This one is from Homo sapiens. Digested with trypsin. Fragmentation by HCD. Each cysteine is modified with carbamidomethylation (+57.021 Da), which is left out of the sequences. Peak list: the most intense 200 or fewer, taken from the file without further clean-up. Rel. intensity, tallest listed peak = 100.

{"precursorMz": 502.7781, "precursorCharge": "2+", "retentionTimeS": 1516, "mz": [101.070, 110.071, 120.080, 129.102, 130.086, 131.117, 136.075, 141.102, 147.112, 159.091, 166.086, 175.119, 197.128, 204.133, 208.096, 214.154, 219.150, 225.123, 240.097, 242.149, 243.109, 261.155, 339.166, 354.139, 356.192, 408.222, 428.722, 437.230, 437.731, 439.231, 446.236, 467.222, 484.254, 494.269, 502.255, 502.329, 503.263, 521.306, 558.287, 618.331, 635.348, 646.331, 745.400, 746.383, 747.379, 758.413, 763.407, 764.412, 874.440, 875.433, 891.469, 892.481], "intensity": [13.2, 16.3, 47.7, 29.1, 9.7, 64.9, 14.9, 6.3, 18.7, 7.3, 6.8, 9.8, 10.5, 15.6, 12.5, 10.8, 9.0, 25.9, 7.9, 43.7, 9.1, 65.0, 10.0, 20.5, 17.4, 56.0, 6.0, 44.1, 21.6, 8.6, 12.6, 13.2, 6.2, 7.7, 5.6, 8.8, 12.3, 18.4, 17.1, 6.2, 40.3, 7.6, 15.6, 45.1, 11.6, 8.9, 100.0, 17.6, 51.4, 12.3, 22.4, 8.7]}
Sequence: LQQNLFGGK - 99%
Modifications: none
Intensity explained: 66%
Species: Homo sapiens
Interpreted peaks: imm. Q 101.070, imm. F 120.080, y1-H2O 129.102, y1-NH3 130.086, y1 147.112, y2 204.133, a2 214.154, b2-NH3 225.123, b2 242.149, internal QN 243.109, y3 261.155, internal QNL 356.192, y4 408.222, y8^2 446.236, b4-NH3 467.222, b4 484.254, parent-NH3^2 494.269, internal QNLF 503.263, y5 521.306, y6 635.348, y7-NH3 746.383, y7-NH3 13C 747.379, y7 763.407, y7 13C 764.412, y8-NH3 874.440, y8 891.469